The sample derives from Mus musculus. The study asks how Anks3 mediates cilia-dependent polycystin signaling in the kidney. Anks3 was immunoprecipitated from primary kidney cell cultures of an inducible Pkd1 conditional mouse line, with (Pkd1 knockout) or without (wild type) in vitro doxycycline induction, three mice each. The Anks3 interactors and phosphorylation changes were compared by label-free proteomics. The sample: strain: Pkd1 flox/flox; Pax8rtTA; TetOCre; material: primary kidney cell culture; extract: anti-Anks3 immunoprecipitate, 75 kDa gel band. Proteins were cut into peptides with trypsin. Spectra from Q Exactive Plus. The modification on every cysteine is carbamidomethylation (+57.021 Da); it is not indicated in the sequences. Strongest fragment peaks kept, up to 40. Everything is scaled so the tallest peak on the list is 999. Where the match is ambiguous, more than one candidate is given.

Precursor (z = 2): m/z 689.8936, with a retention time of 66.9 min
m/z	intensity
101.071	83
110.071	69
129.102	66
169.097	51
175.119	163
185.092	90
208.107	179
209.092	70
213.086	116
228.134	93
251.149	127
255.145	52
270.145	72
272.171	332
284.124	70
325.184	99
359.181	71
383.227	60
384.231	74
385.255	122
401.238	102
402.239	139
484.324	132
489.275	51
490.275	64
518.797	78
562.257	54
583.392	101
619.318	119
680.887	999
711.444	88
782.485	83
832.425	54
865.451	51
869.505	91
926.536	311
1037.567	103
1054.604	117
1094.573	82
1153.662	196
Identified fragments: {"a1": 101.07, "y1": 175.12, "b2-H2O": 208.11, "b2-NH3": 209.09, "int. VQ": 228.13, "y2-NH3": 255.15, "y2": 272.17, "b3": 325.18, "y3": 385.26, "y4": 484.32, "y10-H2O(2+)": 518.80, "y5": 583.39, "prec-H2O(2+)": 680.89, "y6": 711.44, "y7": 782.49, "y8": 869.51, "y9": 926.54, "y10-NH3": 1037.57, "y10": 1054.60, "y11": 1153.66}
Candidates, best first: {"QPVQGSAQVVIPR": "99%"}
Mods: none
Elemental formula: C60H103N19O18
Error: -0.1 ppm
Bonds covered: 11 of 12
Taxon: Mus musculus